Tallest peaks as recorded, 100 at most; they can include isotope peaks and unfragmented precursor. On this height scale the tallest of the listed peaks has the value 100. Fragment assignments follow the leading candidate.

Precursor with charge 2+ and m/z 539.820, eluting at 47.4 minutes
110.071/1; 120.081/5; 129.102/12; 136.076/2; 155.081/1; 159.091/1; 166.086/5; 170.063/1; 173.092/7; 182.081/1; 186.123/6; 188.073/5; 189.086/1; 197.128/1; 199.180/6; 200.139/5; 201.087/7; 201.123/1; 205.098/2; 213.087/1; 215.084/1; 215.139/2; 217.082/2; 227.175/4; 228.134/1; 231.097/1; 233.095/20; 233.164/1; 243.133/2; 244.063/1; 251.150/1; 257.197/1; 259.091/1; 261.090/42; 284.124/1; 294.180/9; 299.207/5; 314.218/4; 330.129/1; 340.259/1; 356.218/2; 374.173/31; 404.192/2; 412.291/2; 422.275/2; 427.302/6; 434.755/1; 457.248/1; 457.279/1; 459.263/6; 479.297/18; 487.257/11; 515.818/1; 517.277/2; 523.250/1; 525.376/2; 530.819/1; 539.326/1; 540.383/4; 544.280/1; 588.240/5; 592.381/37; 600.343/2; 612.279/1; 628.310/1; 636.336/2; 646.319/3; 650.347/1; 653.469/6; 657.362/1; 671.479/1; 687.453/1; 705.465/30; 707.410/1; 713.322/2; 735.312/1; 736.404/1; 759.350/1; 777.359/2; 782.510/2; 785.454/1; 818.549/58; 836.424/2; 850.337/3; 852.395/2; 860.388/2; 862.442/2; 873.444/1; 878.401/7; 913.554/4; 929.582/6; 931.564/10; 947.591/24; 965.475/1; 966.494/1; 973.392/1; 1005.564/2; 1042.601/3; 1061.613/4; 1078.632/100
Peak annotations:
166.09 → y1
294.18 → y2
422.28 → y3
479.30 → y4
592.38 → y5
705.47 → y6
818.55 → y7
947.59 → y8
261.09 → b2
374.17 → b3
487.26 → b4
600.34 → b5
657.36 → b6
785.45 → b7
913.55 → b8
457.28 → b8 2+
929.58 → y8-H2O
233.10 → a2
459.26 → a4
530.82 → parent-H2O 2+
1078.63 → parent
186.12 → internal GK
199.18 → internal LI-CO
215.14 → internal EL-CO
227.18 → internal LI
243.13 → internal EL
257.20 → internal KK
299.21 → internal IGK
314.22 → internal GKK
340.26 → internal LII
356.22 → internal ELI
412.29 → internal IIGK
427.30 → internal IGKK
120.08 → imm F
Candidate peptides: {"MELIIGKKF": "99%"}
Modifications: none
Elemental formula: C51H87N11O12S
Calculated mass: 1077.6256 Da
Share of listed intensity explained: 75%
Bond coverage: 8 of 8
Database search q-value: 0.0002
Organism: Homo sapiens
Neutral mass: 1077.625 Da
Order taken from the database: none
Probably mixed in: AETMELHTF (2+, m/z 539.75): b2 201.09, y3 404.19, y4 517.28, y5 646.32, y6 777.36, y7 878.40

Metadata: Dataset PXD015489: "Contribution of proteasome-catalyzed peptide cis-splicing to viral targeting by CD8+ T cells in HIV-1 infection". Species of origin: Homo sapiens. Experimental condition: strain: C8166; material: T cell line cells; treatment: uninfected; extract: HLA class I-bound peptides (W6/32 immunoprecipitation). There was no protease digestion in this experiment. Instrument of acquisition: Orbitrap Fusion Lumos.